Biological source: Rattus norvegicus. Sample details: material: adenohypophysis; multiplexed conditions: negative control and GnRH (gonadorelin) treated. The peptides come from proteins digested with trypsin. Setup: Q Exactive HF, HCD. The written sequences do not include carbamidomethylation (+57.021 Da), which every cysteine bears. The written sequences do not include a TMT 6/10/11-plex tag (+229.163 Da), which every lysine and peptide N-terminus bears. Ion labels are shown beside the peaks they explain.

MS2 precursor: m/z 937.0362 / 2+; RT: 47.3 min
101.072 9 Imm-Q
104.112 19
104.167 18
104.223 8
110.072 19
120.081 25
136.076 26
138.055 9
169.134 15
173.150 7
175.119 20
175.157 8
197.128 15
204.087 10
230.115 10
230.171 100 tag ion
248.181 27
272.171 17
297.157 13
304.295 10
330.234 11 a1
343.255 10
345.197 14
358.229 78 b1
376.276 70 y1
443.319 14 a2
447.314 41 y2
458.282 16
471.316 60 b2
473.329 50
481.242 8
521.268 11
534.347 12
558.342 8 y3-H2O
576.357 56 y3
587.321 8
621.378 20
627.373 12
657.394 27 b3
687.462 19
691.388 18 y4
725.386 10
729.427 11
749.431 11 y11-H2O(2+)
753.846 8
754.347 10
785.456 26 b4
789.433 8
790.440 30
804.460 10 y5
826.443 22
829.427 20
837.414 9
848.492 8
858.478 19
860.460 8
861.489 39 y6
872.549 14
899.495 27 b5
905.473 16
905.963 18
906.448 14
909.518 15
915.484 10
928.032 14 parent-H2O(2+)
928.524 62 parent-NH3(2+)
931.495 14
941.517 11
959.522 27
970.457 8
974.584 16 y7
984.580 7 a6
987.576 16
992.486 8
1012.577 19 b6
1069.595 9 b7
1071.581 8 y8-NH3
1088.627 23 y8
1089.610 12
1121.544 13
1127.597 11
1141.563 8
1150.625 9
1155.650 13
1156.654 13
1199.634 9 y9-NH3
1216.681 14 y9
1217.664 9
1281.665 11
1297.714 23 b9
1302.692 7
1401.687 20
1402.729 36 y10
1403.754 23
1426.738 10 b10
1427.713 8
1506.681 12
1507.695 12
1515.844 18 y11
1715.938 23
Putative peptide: QIWQNLGLDEAK, 0.99
Mods: only the fixed ones; Elemental formula: C79[13C]8H139N19[15N]2O24; Error: +3.6 ppm; Explained intensity: 47%; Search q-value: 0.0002; From protein: Alanine--tRNA ligase, cytoplasmic (Aars1, P50475); Taxon: Rattus norvegicus; Neutral mass: 1872.058 Da; Order taken from the database: none